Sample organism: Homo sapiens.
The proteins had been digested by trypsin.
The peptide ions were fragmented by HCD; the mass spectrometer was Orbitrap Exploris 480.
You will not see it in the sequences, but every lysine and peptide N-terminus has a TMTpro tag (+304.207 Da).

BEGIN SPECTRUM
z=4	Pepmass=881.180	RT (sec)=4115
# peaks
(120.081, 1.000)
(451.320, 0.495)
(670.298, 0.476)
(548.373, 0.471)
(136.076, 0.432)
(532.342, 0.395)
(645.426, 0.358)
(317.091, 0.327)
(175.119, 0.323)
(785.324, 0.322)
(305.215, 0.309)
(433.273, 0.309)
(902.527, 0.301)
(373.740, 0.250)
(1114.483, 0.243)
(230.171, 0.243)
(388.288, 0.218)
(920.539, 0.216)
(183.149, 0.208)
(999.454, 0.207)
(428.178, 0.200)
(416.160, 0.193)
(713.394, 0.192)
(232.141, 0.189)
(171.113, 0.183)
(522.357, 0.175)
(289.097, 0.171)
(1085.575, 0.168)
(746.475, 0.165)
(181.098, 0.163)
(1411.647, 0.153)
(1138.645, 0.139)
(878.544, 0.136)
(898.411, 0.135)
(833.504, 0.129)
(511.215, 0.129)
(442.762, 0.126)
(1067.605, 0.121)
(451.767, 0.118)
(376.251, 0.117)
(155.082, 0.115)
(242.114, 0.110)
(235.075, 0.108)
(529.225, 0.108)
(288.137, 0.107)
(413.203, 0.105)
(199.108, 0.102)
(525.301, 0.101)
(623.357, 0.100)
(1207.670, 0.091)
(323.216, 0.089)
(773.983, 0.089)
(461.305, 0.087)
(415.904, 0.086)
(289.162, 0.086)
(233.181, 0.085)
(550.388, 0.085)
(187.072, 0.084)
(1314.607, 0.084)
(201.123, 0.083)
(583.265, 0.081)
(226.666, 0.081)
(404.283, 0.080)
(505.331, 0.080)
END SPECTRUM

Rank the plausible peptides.
QVLTSSFASM[+15.9949]PLPGSGETPTVDTIDSYMNR (almost certain, 99%)

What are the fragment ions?
y1 at 175.12 | y2 at 289.16 | y4 at 583.27 | y5 at 670.30 | y6 at 785.32 | y7 at 898.41 | y8 at 999.45 | y9 at 1114.48 | y11 at 1314.61 | y12 at 1411.65 | b1 at 433.27 | b2 at 532.34 | b3 at 645.43 | b4 at 746.48 | b5 at 833.50 | b6 at 920.54 | b7 at 1067.61 | b8 at 1138.65 | b6-H2O at 902.53 | b9-H2O at 1207.67 | int(PG) at 155.08 | int(TP-CO) at 171.11 | int(TP-H2O) at 181.10 | int(GE) at 187.07 | int(TP) at 199.11 | int(TV) at 201.12 | int(SM[+15.9949]) at 235.08 | int(PGS) at 242.11 | int(PTVD) at 413.20 | int(PGSGE) at 428.18 | int(PGSGET) at 529.23 | imm. F at 120.08 | imm. Y at 136.08 | whole tag at 305.22

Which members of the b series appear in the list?
b1, b2, b3, b4, b5, b6, b7 and b8.

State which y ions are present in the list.
y1, y2, y4, y5, y6, y7, y8, y9, y11 and y12.

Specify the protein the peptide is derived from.
High mobility group protein 20A (HMG20A, Q9NP66), residues 290 to 319.

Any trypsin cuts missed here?
There are none.